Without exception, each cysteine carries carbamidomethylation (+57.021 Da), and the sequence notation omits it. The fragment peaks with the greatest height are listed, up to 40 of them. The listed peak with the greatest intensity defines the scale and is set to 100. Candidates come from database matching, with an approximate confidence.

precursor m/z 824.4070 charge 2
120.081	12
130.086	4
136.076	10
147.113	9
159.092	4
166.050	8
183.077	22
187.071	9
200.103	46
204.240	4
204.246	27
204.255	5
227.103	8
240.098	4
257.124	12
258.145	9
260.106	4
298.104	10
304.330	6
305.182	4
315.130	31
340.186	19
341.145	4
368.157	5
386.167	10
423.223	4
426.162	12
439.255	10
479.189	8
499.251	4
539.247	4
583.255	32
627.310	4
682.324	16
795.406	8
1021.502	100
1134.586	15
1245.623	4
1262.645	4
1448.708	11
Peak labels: immonium F = 120.081, y1-NH3+ = 130.086, y1+ = 147.113, b2-NH3+ = 183.077, GE internal = 187.071, b2+ = 200.103, PE internal = 227.103, b3-NH3+ = 240.098, b3+ = 257.124, y2-H2O+ = 258.145, VC internal = 260.106, QGE internal = 315.130, LPE internal = 340.186, b4-H2O+ = 368.157, b4+ = 386.167, y3+ = 423.223, PEIV internal = 439.255, y4+ = 583.255, b6+ = 627.310, y5+ = 682.324, y6+ = 795.406, y8+ = 1021.502, y9+ = 1134.586, y10-NH3+ = 1245.623, y10+ = 1262.645, y12+ = 1448.708
Candidate sequences:
1. AQGEQLPEIVCFEK 0.99
Modifications: only the fixed ones
Error: +1.2 ppm
Intensity explained: 79%
Stretches of unproven order: A1-Q2, P7-E8, F12-E13

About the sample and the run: Proteolytic enzyme: trypsin. The data come from Q Exactive.